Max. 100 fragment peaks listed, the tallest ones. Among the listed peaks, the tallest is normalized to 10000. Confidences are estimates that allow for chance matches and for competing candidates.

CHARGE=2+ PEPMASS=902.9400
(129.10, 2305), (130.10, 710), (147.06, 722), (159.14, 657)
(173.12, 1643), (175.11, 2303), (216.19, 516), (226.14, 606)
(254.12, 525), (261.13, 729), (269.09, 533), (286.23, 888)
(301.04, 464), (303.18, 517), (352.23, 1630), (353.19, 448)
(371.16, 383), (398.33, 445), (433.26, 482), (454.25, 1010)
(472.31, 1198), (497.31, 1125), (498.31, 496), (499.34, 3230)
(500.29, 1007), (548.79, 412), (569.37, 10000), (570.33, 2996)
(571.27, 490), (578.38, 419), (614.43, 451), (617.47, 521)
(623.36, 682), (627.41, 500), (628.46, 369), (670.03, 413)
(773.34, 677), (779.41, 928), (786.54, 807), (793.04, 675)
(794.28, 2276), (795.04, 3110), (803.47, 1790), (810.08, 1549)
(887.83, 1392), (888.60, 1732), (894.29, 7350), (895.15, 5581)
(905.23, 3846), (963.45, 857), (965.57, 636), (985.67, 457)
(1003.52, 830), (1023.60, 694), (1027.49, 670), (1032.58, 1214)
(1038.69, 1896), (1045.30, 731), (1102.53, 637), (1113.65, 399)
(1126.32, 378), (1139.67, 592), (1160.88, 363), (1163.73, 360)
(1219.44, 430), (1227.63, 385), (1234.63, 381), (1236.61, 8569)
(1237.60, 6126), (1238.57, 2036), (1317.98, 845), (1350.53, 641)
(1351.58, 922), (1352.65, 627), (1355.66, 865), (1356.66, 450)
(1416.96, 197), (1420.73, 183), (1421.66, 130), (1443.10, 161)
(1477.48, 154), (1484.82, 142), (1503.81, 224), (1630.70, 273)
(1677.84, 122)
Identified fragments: b5 at 569.37 | y10 at 1236.61 | parent-H2O^2 at 894.29 | y10 13C at 1237.60 | b5 13C at 570.33 | y1 at 175.11 | a2 at 173.12 | b4 at 454.25 | y6 at 779.41 | y11 at 1351.58 | y2-NH3 at 286.23 | b12 at 1355.66 | immonium W at 159.14 | y7 at 965.57 | y11 13C at 1352.65 | y9 at 1139.67 | y2 at 303.18 | y3-NH3 at 433.26 | b12 13C at 1356.66 | y10-NH3 at 1219.44 | y4 at 578.38 | b10 at 1113.65 | b11 at 1227.63 | b14 at 1630.70 | b13-H2O at 1484.82
Ranking:
1) SLPRDPSSWSNQFQR [very strong]
PTMs: none
Theoretical neutral mass: 1803.8652 Da
Precursor error: +0.1 ppm
Share of listed intensity explained: 46%
Backbone bonds with an ion: 10 of 14
Protein match: Partitioning defective 3 homolog (Pard3, Q99NH2)
Residues: 201-215
Protein's organism: Mus musculus

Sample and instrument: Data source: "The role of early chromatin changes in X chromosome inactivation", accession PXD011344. The sample comes from Mus musculus. Sample conditions: strain: TX1072 female embryonic stem cell line or derived clone; material: embryonic stem cell nuclear extract; extract: anti-FLAG immunoprecipitation, on-bead digest. Digestion: trypsin. Spectra from Orbitrap Fusion, fragmentation method HCD. Expect fragment mass errors of up to 0.5 m/z.